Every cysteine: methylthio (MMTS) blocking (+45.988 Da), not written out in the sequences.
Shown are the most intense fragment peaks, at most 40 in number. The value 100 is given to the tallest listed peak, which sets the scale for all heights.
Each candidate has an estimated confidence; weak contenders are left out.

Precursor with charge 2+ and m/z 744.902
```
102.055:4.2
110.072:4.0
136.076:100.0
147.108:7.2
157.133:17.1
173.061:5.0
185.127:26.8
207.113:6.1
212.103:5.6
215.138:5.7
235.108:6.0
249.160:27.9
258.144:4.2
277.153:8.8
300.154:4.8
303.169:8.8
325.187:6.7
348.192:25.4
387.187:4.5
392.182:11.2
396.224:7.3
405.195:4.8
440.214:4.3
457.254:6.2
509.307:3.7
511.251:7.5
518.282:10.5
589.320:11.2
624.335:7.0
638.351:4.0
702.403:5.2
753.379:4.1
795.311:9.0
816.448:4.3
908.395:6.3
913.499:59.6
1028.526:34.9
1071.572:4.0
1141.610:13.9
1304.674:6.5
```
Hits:
- LAYIDPNLALEEK (confidence 99%)
Formula: C68H109N15O22
Explained intensity: 85%
Bond coverage: 9 of 12
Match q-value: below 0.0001
Source protein: Stress-induced-phosphoprotein 1 (STIP1, A0A8V0X7X7)
Location: 350-362
Taxon: Gallus gallus
Neutral mass: 1487.789 Da
Order taken from the database: L1-A2, E11-K13
Fragment annotation:
405.195: y3 +EEK
518.282: y4 +L
589.320: y5 +A
702.403: y6 +L
816.448: y7 +N
913.499: y8 +P
457.254: y8++
1028.526: y9 +D
1141.610: y10 +I
1304.674: y11 +Y
185.127: b2 +LA
348.192: b3 +Y
258.144: y2-H2O
387.187: y3-H2O
157.133: a2
207.113: AY-CO internal
212.103: PN internal
235.108: AY internal
249.160: YI-CO internal
277.153: YI internal
325.187: PNL internal
392.182: YID internal
396.224: PNLA internal
440.214: IDPN internal
509.307: PNLAL internal
638.351: PNLALE internal
102.055: E immonium
136.076: Y immonium

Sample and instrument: Sampled organism(s): Gallus gallus. The sample: strain: specific-pathogen-free White Leghorn; material: spleen; time: 4 days post-infection. The protease here was trypsin. Spectra from Q Exactive.